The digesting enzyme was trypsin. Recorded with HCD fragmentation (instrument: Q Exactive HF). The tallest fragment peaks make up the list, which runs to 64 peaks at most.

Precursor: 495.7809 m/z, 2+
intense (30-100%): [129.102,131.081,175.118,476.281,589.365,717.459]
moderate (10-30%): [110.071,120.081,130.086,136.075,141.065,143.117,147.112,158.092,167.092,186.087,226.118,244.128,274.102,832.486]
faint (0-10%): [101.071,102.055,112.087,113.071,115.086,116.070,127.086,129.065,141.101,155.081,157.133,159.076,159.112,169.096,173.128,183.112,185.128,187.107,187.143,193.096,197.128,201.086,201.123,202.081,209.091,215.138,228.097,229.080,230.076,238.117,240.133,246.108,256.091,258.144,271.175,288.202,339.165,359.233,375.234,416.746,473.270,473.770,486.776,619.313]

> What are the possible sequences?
{"[Carbamidomethyl]-TDKLTSLR": "highly likely"}

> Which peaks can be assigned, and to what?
[(112.087, "imm(R-NH3)"), (131.081, "a1"), (158.092, "y1-NH3"), (159.076, "b1"), (173.128, "internal-SL-CO"), (175.118, "y1"), (183.112, "internal-SL-H2O"), (187.143, "internal-LT-CO"), (197.128, "internal-LT-H2O"), (201.123, "internal-SL"), (215.138, "internal-LT"), (244.128, "internal-DK"), (246.108, "a2"), (256.091, "b2-H2O"), (258.144, "b4(2+)"), (271.175, "y2-NH3"), (274.102, "b2"), (288.202, "y2"), (359.233, "y6(2+)"), (375.234, "y3"), (416.746, "y7(2+)"), (476.281, "y4"), (486.776, "parent-H2O(2+)"), (589.365, "y5"), (717.459, "y6"), (832.486, "y7")]

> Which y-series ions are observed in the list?
y1, y2, y3, y4, y5, y6 and y7.

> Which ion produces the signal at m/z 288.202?
The peak at m/z 288.202 belongs to y2, i.e. the last 2 residues (LR), charge 1+.

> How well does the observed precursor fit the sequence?
Theory gives m/z 495.7826; the error is then -3.3 ppm.

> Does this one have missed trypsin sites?
n = 1; after K3.